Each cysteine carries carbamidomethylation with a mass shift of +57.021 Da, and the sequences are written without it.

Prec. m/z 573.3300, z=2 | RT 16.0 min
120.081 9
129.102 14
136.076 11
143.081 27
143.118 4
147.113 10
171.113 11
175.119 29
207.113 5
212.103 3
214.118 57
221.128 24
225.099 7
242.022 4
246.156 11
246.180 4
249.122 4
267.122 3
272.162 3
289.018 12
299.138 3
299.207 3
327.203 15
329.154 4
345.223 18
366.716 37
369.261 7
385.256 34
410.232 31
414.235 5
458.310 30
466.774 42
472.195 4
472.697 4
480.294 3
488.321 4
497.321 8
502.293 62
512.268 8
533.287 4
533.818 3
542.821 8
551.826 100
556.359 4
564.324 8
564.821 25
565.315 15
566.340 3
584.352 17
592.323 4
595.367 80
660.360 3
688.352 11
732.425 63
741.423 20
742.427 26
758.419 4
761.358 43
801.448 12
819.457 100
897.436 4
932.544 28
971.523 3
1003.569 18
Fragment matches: 143.081 [b1+], 143.118 [internal VA-CO], 171.113 [internal VA], 175.119 [y1+], 214.118 [b2+], 225.099 [internal SH], 246.156 [y2+], 272.162 [internal ALS], 299.207 [a3+], 327.203 [b3+], 345.223 [y3+], 366.716 [y6++], 410.232 [y7++], 414.235 [b4+], 458.310 [y4+], 466.774 [y8++], 502.293 [y9++], 533.287 [b5-H2O+], 564.324 [p-H2O++], 564.821 [p-NH3++], 595.367 [y5+], 660.360 [a6+], 688.352 [b6+], 732.425 [y6+], 819.457 [y7+], 932.544 [y8+], 1003.569 [y9+]
Sequence: (+43.01)-VALSHHLVAR (secure, 99%)
Elemental formula: C50H84N18O13
Monoisotopic mass: 1144.6465 Da
Cleavages seen: 9 of 9
Organism: Homo sapiens
Observed mass: 1144.645 Da
Residues the ladder does not order: none

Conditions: The material is from Homo sapiens. Sample conditions: run type: fraction series; strain: HEK293; material: cells; fraction: 18. For digestion, trypsin was used. Fragmentation type: HCD.